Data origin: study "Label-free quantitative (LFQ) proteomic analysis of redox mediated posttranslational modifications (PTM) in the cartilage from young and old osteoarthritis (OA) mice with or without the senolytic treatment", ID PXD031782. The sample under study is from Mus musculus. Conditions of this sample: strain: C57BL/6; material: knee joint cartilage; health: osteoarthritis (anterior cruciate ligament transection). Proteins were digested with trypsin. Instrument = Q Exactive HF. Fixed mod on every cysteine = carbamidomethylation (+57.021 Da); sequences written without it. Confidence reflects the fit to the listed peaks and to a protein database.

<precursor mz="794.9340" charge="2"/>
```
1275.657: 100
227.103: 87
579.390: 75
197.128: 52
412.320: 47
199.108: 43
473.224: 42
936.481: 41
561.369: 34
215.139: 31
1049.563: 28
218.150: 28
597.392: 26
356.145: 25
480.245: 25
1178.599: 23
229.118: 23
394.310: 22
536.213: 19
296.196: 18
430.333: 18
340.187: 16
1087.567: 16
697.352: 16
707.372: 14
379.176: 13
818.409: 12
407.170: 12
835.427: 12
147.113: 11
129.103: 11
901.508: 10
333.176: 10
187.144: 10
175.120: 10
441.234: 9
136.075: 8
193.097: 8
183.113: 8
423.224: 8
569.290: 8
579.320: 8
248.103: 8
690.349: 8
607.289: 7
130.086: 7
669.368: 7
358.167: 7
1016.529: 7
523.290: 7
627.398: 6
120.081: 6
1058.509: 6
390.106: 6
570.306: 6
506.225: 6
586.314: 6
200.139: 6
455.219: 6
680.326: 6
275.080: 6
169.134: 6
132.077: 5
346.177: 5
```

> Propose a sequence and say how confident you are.
LTVPELTQQVFDAK
Confidence: secure

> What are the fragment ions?
147.113 y_1 +K; 218.150 y_2 +A; 333.176 y_3 +D; 480.245 y_4 +F; 579.320 y_5 +V; 707.372 y_6 +Q; 835.427 y_7 +Q; 936.481 y_8 +T; 1049.563 y_9 +L; 1178.599 y_10 +E; 1275.657 y_11 +P; 215.139 b_2 +LT; 129.103 y_1-H2O; 130.086 y_1-NH3; 200.139 y_2-H2O; 690.349 y_6-NH3; 818.409 y_7-NH3; 197.128 b_2-H2O; 296.196 b_3-H2O; 187.144 a_2; 340.187 internal PEL; 441.234 internal PELT; 569.290 internal PELTQ; 697.352 internal PELTQQ; 120.081 immonium F

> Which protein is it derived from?
Tubulin beta-5 chain (Tubb5, P99024), residues 284 to 297.

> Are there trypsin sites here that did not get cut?
Missed cleavages: none.

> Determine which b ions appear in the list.
b2.